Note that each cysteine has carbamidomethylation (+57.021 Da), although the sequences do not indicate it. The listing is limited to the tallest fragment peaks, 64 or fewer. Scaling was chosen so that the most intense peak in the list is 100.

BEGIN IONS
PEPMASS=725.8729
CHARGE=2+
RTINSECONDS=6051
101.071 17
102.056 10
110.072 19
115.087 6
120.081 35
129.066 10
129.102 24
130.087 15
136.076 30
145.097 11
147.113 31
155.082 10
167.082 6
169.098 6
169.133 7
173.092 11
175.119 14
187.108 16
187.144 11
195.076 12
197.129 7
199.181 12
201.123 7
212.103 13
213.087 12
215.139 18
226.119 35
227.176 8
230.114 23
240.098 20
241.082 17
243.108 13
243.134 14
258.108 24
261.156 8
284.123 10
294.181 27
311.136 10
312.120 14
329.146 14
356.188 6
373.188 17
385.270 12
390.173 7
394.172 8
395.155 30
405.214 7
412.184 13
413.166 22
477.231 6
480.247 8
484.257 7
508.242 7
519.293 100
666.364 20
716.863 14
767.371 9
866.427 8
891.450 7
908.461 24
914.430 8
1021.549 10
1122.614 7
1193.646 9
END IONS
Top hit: QEATINQFPQFK (near certain, 99%)
Modified residues: none
Calculated mass: 1449.7252 Da
Mass error: +4.1 ppm
Matched intensity: 67%
Backbone bonds with an ion: 8 of 11
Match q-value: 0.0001
Residues the ladder does not order: Q1-E2, N6-Q7, P9-Q10
Assignments:
519.293 → y4
120.081 → imm. F
226.119 → internal-PQ
147.113 → y1
294.181 → y2
129.102 → y1-H2O
908.461 → y7
258.108 → b2
230.114 → a2
413.166 → b4-NH3
240.098 → b2-H2O
666.364 → y5
215.139 → internal-TI
373.188 → internal-QFP
241.082 → b2-NH3
101.071 → a1
130.087 → y1-NH3
716.863 → precursor-H2O^2
312.120 → b3-NH3
329.146 → b3
412.184 → b4-H2O
243.108 → internal-NQ
187.144 → internal-TI-CO
145.097 → internal-AT-CO
173.092 → internal-AT
102.056 → imm. E
1021.549 → y8
155.082 → internal-AT-H2O
311.136 → b3-H2O
767.371 → b7-H2O
1193.646 → y10
914.430 → b8-H2O
197.129 → internal-TI-H2O
891.450 → y7-NH3
405.214 → y3-NH3

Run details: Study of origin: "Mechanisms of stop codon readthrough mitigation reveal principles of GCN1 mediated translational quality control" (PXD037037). Organisms in this study: Caenorhabditis elegans and Homo sapiens. Cleaved with trypsin. Instrument: Q Exactive HF; fragmentation: HCD.